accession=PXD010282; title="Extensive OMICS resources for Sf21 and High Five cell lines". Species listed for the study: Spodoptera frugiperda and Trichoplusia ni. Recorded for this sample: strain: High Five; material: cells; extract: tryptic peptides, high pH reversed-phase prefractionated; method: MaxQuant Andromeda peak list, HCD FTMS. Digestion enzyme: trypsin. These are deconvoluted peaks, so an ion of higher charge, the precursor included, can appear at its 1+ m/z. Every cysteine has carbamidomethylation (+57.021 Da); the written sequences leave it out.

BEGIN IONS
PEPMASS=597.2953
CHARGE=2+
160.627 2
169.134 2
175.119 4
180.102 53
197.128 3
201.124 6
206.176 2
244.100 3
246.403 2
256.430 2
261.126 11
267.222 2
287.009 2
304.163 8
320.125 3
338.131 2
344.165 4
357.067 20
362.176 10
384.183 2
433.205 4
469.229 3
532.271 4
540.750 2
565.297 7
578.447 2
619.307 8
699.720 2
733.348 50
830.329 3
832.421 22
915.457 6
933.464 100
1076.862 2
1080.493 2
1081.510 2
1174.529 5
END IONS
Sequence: LM[+15.9949]TVNSVEER
Confidence in the match: very high, 99%
Molecular formula: C48H84N14O19S; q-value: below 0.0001; Order not fixed by the main ion series: none
Annotation:
175.119 → y1
304.163 → y2
433.205 → y3
532.271 → y4
619.307 → y5
733.348 → y6
832.421 → y7
933.464 → y8
1080.493 → y9
540.750 → y9 2+
261.126 → b2
362.176 → b3
915.457 → y8-H2O
197.128 → b2-CH4SO
344.165 → b3-H2O
565.297 → precursor-CH4SO 2+
201.124 → internal TV